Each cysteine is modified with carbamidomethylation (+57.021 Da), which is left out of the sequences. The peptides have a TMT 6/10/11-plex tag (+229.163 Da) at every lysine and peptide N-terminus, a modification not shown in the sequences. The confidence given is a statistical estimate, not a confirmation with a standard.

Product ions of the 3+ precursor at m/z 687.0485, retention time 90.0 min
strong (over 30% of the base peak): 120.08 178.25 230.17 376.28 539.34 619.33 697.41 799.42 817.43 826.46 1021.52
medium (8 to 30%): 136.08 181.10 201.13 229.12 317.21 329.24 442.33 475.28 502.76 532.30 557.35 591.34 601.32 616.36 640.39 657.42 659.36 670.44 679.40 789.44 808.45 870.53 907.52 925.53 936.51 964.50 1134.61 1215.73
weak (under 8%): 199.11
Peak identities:
| m/z | ion |
|---|---|
| 120.08 | immonium F |
| 136.08 | immonium Y |
| 181.10 | int(PT-H2O) |
| 199.11 | int(PT) |
| 201.13 | int(VE-CO) |
| 229.12 | int(VE) |
| 230.17 | whole tag |
| 376.28 | y1 |
| 475.28 | b3 |
| 532.30 | b4 |
| 539.34 | y2 |
| 591.34 | a5 |
| 601.32 | b5-H2O |
| 619.33 | b5 |
| 640.39 | y3 |
| 679.40 | y4-H2O |
| 697.41 | y4 |
| 789.44 | a7 |
| 799.42 | b7-H2O |
| 808.45 | y5-H2O |
| 817.43 | b7 |
| 826.46 | y5 |
| 907.52 | y6-H2O |
| 925.53 | y6 |
| 936.51 | a8 |
| 964.50 | b8 |
| 1021.52 | b9 |
| 1134.61 | b10 |
Candidate peptides:
- GSTGSPTFGIVEGTYK (prob. 99%)
PTMs: only the fixed ones; Precursor mass error: +9.6 ppm; Matched intensity: 82%; Bonds covered: 12 of 15; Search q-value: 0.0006; Species: Desulfitobacterium hafniense; Neutral mass: 2058.124 Da

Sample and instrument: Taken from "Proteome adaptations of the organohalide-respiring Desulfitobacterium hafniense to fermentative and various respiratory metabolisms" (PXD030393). Source species: Desulfitobacterium hafniense DCB-2. Sample details: strain: DCB-2; material: cells; extract: OFF-Gel peptide fraction; fraction: 06. Digestion: trypsin. Spectra from Orbitrap Fusion Lumos, fragmentation method HCD.